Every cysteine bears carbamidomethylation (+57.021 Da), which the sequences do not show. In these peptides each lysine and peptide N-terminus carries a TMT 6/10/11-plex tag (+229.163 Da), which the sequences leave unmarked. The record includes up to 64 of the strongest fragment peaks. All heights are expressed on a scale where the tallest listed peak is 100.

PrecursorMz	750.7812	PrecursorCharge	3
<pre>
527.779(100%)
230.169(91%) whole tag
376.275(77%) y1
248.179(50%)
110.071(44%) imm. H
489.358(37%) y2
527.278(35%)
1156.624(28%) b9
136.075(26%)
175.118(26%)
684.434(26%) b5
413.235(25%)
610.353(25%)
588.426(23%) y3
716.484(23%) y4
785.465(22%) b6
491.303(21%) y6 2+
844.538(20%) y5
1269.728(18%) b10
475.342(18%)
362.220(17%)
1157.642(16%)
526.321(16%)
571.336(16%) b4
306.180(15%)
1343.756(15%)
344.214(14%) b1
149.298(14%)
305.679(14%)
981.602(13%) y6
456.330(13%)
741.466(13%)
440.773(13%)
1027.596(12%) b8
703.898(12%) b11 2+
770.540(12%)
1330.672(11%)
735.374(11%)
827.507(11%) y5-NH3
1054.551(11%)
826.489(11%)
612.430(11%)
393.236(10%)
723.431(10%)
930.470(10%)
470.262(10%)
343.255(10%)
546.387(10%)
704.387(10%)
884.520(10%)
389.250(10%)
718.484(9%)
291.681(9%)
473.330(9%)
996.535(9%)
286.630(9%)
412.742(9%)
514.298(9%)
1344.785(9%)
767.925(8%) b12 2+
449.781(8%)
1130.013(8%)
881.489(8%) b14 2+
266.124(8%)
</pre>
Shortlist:
* NGGLITLEELHQQVLK	firm, 99%
Molecular formula: C95[13C]8H174N24[15N]2O29 | Error: +3.0 ppm | Matched intensity: 43% | Bond coverage: 12 of 15 | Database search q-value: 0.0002 | Neutral mass: 2249.322 Da | Residues the ladder does not order: G2-L4, L7-E8

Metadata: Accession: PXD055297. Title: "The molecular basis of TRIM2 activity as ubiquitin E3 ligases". Organisms in this study: Homo sapiens and Mus musculus. The study identifies ubiquitination substrates of the E3 ligase TRIM2 with ubiquitin-specific proximity labelling and TMT proteomics in transfected HEK293-T cells, maps TMEM106B ubiquitination sites and interactors, and profiles the full proteome of wild type versus TRIM2/TRIM3 double knockout mouse stem cell-derived neurons. The sample: method: TMT isobaric labelling, high pH reversed-phase fractionation, nanoLC-MS/MS DDA; fraction: fraction 3. The protease used was trypsin. The method of fragmentation was HCD.